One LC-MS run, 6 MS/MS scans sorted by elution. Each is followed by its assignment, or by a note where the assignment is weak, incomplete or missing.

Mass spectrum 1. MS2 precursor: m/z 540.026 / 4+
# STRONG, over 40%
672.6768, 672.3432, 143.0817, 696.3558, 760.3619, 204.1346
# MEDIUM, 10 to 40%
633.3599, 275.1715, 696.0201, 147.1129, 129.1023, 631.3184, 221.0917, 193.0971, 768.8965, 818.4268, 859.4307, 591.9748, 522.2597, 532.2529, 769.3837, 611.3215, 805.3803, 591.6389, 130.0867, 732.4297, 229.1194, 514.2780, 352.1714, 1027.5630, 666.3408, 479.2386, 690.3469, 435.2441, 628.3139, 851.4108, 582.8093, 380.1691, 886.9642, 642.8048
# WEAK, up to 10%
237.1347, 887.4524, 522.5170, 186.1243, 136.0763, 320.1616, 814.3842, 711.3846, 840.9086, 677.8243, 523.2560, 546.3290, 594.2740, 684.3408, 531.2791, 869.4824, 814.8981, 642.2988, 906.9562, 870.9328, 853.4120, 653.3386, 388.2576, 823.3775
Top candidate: AAGGQHVDSIGHGTHVSGTIAGK - very high
PTMs: none
Cleavage: one end was not made by the enzyme
Peak assignments:
y1-H2O+	129.1023
y1-NH3+	130.0867
b2+	143.0817
y1+	147.1129
y2-H2O+	186.1243
y2+	204.1346
internal-HV	237.1347
y3+	275.1715
internal-GGQH	380.1691
y4+	388.2576
y9++	435.2441
y11++	514.2780
y6+	546.3290
y12++	582.8093
y18+++	591.6389
y18+++ M+1	591.9748
b13++	594.2740
y13++	611.3215
b20+++	628.3139
y7+	633.3599
y20+++	653.3386
y21+++	672.3432
y21+++ M+1	672.6768
y22+++	696.0201
y22+++ M+1	696.3558
y15++	711.3846
y8+	732.4297
y16++	768.8965
y17++	818.4268
b9+	823.3775
y9+	869.4824
y18++	886.9642
y11+	1027.5630

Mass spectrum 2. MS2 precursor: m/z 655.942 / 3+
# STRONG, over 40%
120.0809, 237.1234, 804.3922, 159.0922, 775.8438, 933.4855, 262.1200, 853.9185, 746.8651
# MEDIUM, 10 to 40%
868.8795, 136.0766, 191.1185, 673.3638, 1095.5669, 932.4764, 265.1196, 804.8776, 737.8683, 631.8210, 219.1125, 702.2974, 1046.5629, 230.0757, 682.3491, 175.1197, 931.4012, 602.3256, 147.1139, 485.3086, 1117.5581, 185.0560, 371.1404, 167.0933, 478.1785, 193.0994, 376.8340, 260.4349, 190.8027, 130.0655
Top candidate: NDWFTC(+57.02)NGFEASDRPK with a sodium ion in place of a proton (+21.982 Da); the site is not settled - low
Peak assignments:
Imm-F	120.0809
y1+	147.1139
Imm-W	159.0922
b2+	230.0757
y5+	602.3256
y6+	673.3638
y12++	702.2974
y13++	775.8438
y14++	868.8795

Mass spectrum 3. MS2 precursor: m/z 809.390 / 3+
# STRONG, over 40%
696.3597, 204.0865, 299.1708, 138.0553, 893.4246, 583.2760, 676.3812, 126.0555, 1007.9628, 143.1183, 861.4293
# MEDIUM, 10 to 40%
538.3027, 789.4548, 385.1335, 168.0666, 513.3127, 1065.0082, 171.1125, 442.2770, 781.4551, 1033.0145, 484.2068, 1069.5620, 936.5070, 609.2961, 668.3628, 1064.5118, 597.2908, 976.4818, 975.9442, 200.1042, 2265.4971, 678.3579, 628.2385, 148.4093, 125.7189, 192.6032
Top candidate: GIQINDPSINDDSVM(+15.99)IYAPAVR with a sodium ion in place of a proton (+21.982 Da); the site is not settled - low
Peak assignments:
a2+	143.1183
b2+	171.1125
b3+	299.1708
y4+	442.2770
y5+	513.3127
y6+	676.3812
y7+	789.4548
y16-CH4SO++	861.4293
y16++	893.4246
y8+	936.5070
y18++	1007.9628
y19++	1064.5118
y19++ M+1	1065.0082

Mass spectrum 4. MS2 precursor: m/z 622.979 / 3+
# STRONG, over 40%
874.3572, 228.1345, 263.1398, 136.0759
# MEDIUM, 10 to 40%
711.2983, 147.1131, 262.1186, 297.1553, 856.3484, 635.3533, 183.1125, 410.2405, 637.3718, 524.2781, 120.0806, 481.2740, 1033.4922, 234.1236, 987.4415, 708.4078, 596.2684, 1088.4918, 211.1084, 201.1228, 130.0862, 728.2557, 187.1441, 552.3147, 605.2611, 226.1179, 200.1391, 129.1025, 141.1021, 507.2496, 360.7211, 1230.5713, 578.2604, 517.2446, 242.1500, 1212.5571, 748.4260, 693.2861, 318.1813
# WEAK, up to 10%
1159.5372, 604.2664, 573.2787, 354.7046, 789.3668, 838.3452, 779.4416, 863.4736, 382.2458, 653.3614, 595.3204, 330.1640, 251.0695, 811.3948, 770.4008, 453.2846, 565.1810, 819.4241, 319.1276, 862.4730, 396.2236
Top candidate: LNPAGAIAATIYDGSSW(+31.99)K - high
PTMs: dioxidation on W17
Peak assignments:
y1-H2O+	129.1025
y1-NH3+	130.0862
Imm-Y	136.0759
y1+	147.1131
a2+	200.1391
b2-NH3+	211.1084
internal-PAG	226.1179
b2+	228.1345
internal-GAI	242.1500
internal-PAGA	297.1553
b4+	396.2236
internal-PAGAI	410.2405
internal-PAGAIA	481.2740
b6-NH3+	507.2496
b6+	524.2781
y5-H2O+	578.2604
y5+	596.2684
b7+	637.3718
y6-H2O+	693.2861
b8+	708.4078
y6+	711.2983
b9+	779.4416
y16-H2O++	811.3948
y7-H2O+	856.3484
b10-H2O+	862.4730
b10-NH3+	863.4736
y7+	874.3572
y8+	987.4415
y9+	1088.4918
y10+	1159.5372
y11-H2O+	1212.5571
y11+	1230.5713

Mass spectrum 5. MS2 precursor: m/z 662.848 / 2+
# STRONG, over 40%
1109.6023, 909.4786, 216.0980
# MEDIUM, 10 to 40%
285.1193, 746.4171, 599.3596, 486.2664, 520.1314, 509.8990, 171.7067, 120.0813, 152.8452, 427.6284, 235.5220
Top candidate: SQSIYFLLTD(-18.01)R - low; SQSIYFLLT(-18.01)DR - low
Peak assignments under the best match:
Imm-F	120.0813
b2+	216.0980
b3-H2O+	285.1193
y4+	486.2664
y5+	599.3596
y6+	746.4171
y7+	909.4786
y9+	1109.6023

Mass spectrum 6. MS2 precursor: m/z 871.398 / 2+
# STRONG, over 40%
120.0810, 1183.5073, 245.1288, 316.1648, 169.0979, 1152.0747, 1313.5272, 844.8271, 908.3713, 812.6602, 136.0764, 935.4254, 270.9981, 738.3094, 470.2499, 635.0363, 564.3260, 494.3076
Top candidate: APFLEQFTDDWESR with an M+1 precursor - moderate
Peak assignments:
Imm-F	120.0810
b2+	169.0979
y2-NH3+	245.1288
b3+	316.1648
y7+	908.3713
y9+	1183.5073

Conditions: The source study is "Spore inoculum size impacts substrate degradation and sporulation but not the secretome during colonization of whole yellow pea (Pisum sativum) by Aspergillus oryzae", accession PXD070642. Species in the dataset: Lathyrus oleraceus and Aspergillus oryzae RIB40. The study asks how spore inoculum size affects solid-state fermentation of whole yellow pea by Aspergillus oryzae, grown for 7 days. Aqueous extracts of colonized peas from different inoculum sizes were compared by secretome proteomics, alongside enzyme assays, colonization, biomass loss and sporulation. Aqueous extracts of colonized peas; SDC lysis, TCEP/CAA reduction-alkylation, Lys-C/trypsin digestion, C18 cleanup; nanoLC C18 85 min gradient, Orbitrap Exploris 480 DDA HCD, technical triplicates. Sample details: material: aqueous extract of colonized pea; time: 7 days; medium: whole yellow pea (solid-state fermentation). Protease for the digest: trypsin. Data were collected on Orbitrap Exploris 480.